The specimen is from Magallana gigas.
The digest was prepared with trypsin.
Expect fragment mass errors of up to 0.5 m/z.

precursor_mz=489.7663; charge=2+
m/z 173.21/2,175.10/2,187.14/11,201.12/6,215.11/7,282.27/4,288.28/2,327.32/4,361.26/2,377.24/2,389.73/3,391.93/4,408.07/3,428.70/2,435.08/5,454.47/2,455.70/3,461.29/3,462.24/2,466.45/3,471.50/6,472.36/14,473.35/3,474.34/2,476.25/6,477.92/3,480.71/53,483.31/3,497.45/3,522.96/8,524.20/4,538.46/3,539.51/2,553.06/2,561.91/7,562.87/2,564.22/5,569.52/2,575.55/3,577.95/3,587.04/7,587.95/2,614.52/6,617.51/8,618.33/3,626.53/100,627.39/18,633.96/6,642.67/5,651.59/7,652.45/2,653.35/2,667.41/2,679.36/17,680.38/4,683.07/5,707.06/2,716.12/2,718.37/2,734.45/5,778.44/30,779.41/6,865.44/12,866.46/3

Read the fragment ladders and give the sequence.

A neutral mass of 977.518 Da follows from the precursor at m/z 489.7663 with charge 2+.

Series: y; read from: C-terminus; start: water plus a proton (19.018):
y1 175.10: +156.08 = R
y? 564.22: +389.12 = a gap of unknown composition
y? 679.36: +115.14 = D
y? 778.44: +99.08 = V
y? 865.44: +87.00 = S
Delta (MH+ - last y): 113.09 = L/I

Result: LSVD[389.12]R, incomplete where a mass is shown. I and L are not distinguished.

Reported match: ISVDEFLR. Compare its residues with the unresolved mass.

389.12 Da is EFL, whose residues add up to 389.195.
Peptide mass: 977.518 Da (calculated).

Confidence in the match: 0.99
Peak identities:
173.21: a2
175.10: y1
201.12: b2
282.27: b3-18
389.73: y6^2
480.71: parent-18^2
564.22: y4
679.36: y5
680.38: y5 iso1
778.44: y6
779.41: y6 iso1
865.44: y7
866.46: y7 iso1